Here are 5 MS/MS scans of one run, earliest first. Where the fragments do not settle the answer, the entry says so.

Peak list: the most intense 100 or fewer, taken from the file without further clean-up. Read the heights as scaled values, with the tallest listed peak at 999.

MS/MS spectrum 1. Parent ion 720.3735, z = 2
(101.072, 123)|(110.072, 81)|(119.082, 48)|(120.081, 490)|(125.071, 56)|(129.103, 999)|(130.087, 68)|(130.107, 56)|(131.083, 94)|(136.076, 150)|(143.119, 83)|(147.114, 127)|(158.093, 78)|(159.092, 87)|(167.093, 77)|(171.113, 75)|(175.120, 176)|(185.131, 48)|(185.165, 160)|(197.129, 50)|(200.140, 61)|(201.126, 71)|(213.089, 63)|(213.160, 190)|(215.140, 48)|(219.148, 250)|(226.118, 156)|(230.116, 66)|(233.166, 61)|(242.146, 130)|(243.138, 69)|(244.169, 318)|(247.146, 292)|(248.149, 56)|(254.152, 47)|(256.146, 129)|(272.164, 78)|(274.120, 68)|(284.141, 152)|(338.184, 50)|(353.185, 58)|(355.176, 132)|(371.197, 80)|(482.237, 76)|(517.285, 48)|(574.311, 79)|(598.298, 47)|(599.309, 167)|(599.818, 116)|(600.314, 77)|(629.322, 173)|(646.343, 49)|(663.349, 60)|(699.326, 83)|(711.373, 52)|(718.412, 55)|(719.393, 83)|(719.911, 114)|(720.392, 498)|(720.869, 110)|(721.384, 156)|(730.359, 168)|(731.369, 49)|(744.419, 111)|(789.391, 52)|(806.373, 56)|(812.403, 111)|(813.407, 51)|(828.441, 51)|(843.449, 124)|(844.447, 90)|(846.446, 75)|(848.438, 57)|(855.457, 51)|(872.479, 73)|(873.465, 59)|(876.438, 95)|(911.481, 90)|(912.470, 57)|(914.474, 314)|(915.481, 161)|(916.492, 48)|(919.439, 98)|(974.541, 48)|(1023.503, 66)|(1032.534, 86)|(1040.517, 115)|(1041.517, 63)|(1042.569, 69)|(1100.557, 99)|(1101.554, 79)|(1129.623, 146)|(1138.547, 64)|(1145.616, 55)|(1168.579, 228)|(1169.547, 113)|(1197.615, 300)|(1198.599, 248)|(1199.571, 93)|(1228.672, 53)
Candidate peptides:
1. [+57.0215]-TLQEVLTMEYR | low, 55%
Annotation: y1 175.120, y2 338.184, y5 699.326, y6 812.403, y7 911.481, y8 1040.517, y9 1168.579, b2 272.164, y1-NH3 158.093, y8-NH3 1023.503, b2-H2O 254.152, a1 131.083, a2 244.169, prec-H2O++ 711.373, imm(Q) 101.072, imm(Y) 136.076, y6 M+1 813.407, y8 M+1 1041.517

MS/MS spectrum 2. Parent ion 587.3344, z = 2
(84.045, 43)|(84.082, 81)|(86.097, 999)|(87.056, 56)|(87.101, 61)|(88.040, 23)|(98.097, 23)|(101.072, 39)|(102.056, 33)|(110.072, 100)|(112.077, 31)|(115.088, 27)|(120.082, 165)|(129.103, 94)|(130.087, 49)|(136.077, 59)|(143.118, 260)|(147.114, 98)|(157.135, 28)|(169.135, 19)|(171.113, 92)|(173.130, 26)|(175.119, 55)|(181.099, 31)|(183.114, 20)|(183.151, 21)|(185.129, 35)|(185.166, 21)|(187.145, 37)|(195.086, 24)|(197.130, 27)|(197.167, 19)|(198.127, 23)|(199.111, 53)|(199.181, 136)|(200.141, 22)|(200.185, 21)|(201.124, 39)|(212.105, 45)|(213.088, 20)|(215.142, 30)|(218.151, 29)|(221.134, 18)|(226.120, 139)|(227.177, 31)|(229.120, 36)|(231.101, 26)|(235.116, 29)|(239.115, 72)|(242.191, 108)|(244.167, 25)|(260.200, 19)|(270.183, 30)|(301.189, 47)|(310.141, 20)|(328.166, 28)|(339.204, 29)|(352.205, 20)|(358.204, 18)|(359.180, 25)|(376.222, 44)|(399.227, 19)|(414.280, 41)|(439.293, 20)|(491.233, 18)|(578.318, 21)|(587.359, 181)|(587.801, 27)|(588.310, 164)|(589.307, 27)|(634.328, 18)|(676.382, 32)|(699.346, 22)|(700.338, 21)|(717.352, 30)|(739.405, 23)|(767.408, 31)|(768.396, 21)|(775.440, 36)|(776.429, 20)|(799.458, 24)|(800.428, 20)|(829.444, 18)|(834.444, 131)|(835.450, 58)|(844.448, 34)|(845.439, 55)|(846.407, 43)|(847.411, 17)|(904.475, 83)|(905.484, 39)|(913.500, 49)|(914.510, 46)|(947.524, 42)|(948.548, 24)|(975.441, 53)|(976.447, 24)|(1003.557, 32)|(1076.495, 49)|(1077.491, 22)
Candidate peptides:
1. [+57.0215]-IVEVFDIGPK | moderate, 70%
Annotation: y1 147.114, y2 244.167, y3 301.189, y7 775.440, y9 1003.557, b1 171.113, b2 270.183, b3 399.227, y1-H2O 129.103, y1-NH3 130.087, a1 143.118, a2 242.191, int VE-CO 201.124, int VE 229.120, imm(E-H2O) 84.045, imm(K-NH3) 84.082, imm(L/I) 86.097, imm(D) 88.040, imm(E) 102.056, imm(F) 120.082, imm(L/I) M+1 87.101

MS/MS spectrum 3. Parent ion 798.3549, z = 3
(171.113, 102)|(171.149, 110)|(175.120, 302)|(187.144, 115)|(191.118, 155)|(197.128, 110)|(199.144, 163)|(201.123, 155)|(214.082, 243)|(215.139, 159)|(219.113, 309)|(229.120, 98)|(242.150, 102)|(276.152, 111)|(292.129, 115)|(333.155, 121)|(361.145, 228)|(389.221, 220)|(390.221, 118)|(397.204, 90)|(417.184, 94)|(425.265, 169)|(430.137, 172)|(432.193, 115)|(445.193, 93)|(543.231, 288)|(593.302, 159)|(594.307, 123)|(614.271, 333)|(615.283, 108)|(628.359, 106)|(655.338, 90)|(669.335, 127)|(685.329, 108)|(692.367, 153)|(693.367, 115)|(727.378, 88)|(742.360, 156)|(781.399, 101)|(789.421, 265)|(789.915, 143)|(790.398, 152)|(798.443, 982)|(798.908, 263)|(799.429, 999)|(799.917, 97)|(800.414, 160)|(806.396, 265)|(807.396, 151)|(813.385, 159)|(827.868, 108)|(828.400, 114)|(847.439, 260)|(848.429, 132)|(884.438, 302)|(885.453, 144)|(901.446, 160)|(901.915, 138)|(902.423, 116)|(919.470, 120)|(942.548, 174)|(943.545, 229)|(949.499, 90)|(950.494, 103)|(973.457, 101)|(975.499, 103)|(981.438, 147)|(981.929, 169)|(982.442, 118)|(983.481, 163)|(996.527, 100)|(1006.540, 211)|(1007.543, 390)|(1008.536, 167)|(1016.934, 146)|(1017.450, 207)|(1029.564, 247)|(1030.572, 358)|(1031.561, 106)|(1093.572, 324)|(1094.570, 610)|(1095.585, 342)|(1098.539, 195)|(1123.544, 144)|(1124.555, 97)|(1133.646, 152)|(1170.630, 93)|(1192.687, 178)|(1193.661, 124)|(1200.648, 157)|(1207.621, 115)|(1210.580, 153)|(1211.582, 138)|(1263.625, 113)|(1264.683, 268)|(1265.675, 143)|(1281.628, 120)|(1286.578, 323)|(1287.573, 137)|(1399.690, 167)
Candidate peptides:
1. [+27.9949]-NAFAC[+57.0215]FDEEASGFIHEDHLR | high, 85%
Annotation: y1 175.120, y3 425.265, y5 669.335, y6 806.396, y7 919.470, y9 1123.544, y10 1210.580, y11 1281.628, y14++ 827.868, y16++ 981.438, y17++ 1016.934, b2 214.082, b3 361.145, b4 432.193, y7-H2O 901.446, y11-H2O 1263.625, a3 333.155, y6 M+1 807.396, y9 M+1 1124.555, y10 M+1 1211.582

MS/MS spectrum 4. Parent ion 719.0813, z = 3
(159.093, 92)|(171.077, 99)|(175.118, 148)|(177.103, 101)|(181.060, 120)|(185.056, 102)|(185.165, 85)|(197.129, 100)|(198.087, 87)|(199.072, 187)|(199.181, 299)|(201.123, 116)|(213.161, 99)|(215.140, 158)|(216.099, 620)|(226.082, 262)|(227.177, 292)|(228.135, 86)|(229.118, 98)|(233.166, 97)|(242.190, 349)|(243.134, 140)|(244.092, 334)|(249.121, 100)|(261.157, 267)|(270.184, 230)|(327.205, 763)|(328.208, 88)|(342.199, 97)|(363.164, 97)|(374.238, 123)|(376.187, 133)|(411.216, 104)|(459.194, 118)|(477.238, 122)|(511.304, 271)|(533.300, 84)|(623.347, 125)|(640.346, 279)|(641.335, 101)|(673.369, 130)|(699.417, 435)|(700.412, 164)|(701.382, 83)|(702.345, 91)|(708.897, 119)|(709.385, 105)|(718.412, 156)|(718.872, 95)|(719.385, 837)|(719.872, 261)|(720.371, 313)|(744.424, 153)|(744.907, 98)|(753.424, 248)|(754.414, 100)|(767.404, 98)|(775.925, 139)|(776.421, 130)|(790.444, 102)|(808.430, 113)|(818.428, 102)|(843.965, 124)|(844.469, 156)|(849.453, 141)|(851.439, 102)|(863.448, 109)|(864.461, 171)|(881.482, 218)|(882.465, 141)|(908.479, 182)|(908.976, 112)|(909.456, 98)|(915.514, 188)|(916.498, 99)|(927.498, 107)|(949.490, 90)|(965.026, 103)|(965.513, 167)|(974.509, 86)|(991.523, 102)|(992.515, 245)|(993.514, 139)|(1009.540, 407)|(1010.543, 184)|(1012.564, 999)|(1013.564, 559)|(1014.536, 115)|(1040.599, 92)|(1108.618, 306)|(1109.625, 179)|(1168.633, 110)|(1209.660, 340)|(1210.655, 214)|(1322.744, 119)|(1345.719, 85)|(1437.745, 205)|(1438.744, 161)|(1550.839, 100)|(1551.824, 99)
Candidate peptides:
1. LLLEAQAATGFLLDPVK[+14.0157]GER | low, 60%
2. LLLEAQAATGFLLDPVKGE[+14.0157]R | very low, 25%
Annotation (top candidate): y1 175.118, y6 699.417, y9 1040.599, y12++ 673.369, y13++ 708.897, y14++ 744.424, y15++ 808.430, y16++ 843.965, y17++ 908.479, y18++ 965.026, b2 227.177, y19-H2O++ 1012.564, a2 199.181, y16++ M+1 844.469, y17++ M+1 908.976

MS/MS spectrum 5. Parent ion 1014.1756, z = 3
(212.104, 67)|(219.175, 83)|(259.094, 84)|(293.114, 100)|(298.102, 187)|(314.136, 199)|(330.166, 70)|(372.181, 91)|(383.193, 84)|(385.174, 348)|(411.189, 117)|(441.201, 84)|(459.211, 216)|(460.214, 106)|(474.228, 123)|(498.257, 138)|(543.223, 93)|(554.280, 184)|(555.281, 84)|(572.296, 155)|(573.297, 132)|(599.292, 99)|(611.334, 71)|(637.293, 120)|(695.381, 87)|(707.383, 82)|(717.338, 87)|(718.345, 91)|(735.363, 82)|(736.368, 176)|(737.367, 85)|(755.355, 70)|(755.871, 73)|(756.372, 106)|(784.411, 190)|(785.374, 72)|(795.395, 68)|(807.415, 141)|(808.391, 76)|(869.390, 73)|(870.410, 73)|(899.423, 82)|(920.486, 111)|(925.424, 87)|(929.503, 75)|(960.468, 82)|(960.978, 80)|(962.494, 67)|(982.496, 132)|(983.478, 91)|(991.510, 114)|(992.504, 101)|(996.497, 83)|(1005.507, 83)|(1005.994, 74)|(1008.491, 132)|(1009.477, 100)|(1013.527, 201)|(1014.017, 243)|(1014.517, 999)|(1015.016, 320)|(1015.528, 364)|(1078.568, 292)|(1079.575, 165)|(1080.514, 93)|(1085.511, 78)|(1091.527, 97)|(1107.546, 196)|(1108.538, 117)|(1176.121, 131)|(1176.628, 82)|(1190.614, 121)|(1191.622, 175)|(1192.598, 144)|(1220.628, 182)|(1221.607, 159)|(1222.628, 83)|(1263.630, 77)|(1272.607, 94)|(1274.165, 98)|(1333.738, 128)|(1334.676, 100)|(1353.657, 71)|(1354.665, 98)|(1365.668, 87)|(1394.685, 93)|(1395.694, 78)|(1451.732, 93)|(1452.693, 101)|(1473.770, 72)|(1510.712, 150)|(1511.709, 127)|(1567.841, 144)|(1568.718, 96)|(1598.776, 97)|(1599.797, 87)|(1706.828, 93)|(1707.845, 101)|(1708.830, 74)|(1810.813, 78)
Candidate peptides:
1. [+27.9949]-VADALTNAVAHVDDM[+15.9949]PNALSALSDLHAHK | low, 40%
Annotation: y7 807.415, y8 920.486, y10 1078.568, y14 1473.770, y23++ 1221.607, b3 314.136, b4 385.174, b5 498.257, b6 599.292, b11 1091.527, b12 1190.614, b18++ 925.424, y24-NH3++ 1263.630, prec-NH3+++ 1008.491, y10 M+1 1079.575, b12 M+1 1191.622

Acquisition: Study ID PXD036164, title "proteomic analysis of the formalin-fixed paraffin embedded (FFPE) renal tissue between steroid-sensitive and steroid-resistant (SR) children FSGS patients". The specimen is from Homo sapiens. Pediatric focal segmental glomerulosclerosis patients were compared by steroid response to find proteins and pathways linked to steroid resistance. Formalin-fixed paraffin-embedded renal biopsies from steroid-sensitive and steroid-resistant patients were profiled by label-free LC-MS/MS proteomics. The sample: material: kidney biopsy, formalin-fixed paraffin-embedded; clinical group: focal segmental glomerulosclerosis (children). The peptides come from proteins digested with trypsin. Instrument used: Q Exactive HF. Fragmentation used: HCD.